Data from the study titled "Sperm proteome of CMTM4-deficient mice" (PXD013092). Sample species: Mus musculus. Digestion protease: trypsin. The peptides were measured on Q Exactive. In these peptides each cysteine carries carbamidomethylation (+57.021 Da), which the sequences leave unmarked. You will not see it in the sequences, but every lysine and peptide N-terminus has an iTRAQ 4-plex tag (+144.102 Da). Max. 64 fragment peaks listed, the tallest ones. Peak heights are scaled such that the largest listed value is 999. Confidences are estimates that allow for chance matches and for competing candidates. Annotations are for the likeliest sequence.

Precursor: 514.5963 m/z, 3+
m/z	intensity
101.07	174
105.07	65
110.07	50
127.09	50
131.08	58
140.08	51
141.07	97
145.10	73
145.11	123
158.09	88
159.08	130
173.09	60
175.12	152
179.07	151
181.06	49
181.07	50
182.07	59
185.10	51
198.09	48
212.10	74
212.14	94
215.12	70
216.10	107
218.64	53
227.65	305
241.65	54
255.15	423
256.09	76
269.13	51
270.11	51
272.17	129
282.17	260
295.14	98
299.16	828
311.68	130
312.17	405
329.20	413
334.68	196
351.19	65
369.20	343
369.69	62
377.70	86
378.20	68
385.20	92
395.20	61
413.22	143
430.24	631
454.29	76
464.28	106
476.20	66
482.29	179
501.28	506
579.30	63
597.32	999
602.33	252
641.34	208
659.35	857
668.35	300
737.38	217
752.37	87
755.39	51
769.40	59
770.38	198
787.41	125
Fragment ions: y1+ = 175.12, y2+ = 272.17, y3+ = 329.20, y4+ = 430.24, y5+ = 501.28, y6+ = 602.33, y7+ = 659.35, y8+ = 787.41, b1+ = 282.17, b2+ = 369.20, b2++ = 185.10, b3+ = 482.29, b3++ = 241.65, b4+ = 597.32, b4++ = 299.16, b5+ = 668.35, b5++ = 334.68, b6+ = 755.39, b6++ = 378.20, y1-NH3+ = 158.09, y2-NH3+ = 255.15, y3-NH3+ = 312.17, y4-NH3+ = 413.22, y7-H2O+ = 641.34, y8-H2O+ = 769.40, y8-NH3+ = 770.38, y8-H2O++ = 385.20, b2-H2O+ = 351.19, b3-H2O+ = 464.28, b4-H2O+ = 579.30, b6-H2O+ = 737.38, a3+ = 454.29, int(AS-CO) = 131.08, int(AS-H2O) = 141.07, int(TA-CO) = 145.10, int(AS) = 159.08, int(TA) = 173.09, int(SQ-H2O) = 198.09, int(SQ) = 216.10, imm. Q = 101.07, imm. H = 110.07, intact tag = 145.11
Putative IDs:
1. HSLDASQGTATGPR (firm)
Mods: only the fixed ones
Monoisotopic mass: 1540.7716 Da
Precursor error: -2.9 ppm
Matched intensity: 84%
Precursor neutral mass: 1540.767 Da